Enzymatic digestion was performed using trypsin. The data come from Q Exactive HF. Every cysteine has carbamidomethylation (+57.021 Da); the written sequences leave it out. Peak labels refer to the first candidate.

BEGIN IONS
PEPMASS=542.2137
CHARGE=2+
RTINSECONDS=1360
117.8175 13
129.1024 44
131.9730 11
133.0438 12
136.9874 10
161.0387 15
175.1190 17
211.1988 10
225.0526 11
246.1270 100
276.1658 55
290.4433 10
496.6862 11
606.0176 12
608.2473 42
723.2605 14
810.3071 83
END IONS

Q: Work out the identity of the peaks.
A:
175.1190  y_1
276.1658  y_2
608.2473  y_5
723.2605  y_6
810.3071  y_7
133.0438  a_1
246.1270  a_2

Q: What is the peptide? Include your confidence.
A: CLSDGCDTR
Probability correct: 0.99